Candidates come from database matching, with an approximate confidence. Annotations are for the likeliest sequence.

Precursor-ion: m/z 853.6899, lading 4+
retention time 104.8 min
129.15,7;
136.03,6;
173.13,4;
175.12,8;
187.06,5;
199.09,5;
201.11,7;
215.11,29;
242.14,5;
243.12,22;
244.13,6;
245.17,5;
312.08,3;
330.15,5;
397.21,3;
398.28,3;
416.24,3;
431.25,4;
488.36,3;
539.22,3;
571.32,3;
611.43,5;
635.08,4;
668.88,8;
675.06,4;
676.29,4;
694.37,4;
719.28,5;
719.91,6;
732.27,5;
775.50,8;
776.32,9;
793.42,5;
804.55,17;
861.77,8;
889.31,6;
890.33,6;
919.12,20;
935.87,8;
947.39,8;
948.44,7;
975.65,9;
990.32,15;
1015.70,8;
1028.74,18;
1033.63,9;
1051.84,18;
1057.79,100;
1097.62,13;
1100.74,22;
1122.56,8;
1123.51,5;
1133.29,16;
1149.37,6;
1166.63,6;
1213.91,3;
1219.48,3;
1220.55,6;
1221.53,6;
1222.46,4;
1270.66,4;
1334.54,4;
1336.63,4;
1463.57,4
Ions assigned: y1 = 175.12 | y3++ = 201.11 | y6 = 775.50 | y7 = 890.33 | y8 = 947.39 | y12 = 1336.63 | y12++ = 668.88 | y14++ = 776.32 | y15++ = 804.55 | y17++ = 919.12 | y18++ = 975.65 | y20++ = 1097.62 | y21++ = 1133.29 | y26+++ = 935.87 | y27+++ = 990.32 | b2 = 243.12 | b3 = 330.15 | b3-H2O = 312.08 | a2 = 215.11 | a4 = 416.24 | imm. Y = 136.03
Best hit: LESNYLRGTIAEDLNDGLTGGFKGDNFLLIR
Assignment confidence: very likely, 90%
Mods: none | Error: -4.8 ppm | Matched intensity: 39% | Measured neutral mass: 3410.730 Da | Order not fixed by the main ion series: L1-E2, L6-I10, E12-D13, N15-D16, L18-T19, G20-K23, N26-L28

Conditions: The protease here was trypsin. Mass spectrometer Orbitrap Fusion, fragmentation HCD. Low-resolution MS/MS; allow 0.5 m/z on fragment masses.